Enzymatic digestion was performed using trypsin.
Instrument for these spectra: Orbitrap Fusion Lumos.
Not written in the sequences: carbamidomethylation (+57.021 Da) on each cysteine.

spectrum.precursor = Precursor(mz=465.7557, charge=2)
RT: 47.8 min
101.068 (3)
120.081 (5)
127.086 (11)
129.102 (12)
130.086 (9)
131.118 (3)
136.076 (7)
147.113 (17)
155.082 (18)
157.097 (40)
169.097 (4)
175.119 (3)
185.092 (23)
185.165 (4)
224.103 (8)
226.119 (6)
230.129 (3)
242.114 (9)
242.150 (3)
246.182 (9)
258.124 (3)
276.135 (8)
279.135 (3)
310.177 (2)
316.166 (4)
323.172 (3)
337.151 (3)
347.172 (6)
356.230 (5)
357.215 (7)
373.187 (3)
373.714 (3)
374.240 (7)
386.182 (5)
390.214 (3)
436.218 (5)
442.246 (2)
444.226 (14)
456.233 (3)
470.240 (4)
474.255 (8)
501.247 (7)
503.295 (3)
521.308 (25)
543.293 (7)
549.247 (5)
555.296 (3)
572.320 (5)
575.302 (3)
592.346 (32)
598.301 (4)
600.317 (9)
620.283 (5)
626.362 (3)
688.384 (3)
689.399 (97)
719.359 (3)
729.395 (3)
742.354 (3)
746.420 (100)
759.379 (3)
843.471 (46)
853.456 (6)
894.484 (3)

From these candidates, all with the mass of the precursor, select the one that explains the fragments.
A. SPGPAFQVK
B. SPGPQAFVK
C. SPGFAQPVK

Best fit: A

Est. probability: 99%
Ion assignments:
m/z 147.113: y1
m/z 246.182: y2
m/z 374.240: y3
m/z 521.308: y4
m/z 592.346: y5
m/z 689.399: y6
m/z 746.420: y7
m/z 373.714: y7++
m/z 843.471: y8
m/z 185.092: b2
m/z 242.114: b3
m/z 129.102: y1-H2O
m/z 130.086: y1-NH3
m/z 356.230: y3-H2O
m/z 357.215: y3-NH3
m/z 503.295: y4-H2O
m/z 729.395: y7-NH3
m/z 224.103: b3-H2O
m/z 157.097: a2
m/z 127.086: internal PG-CO
m/z 155.082: internal PG
m/z 169.097: internal PA
m/z 226.119: internal GPA
m/z 276.135: internal FQ
m/z 316.166: internal PAF
m/z 323.172: internal PGPA
m/z 347.172: internal AFQ
m/z 373.187: internal GPAF
m/z 444.226: internal PAFQ
m/z 470.240: internal PGPAF
m/z 543.293: internal PAFQV
m/z 598.301: internal PGPAFQ
m/z 120.081: imm(F)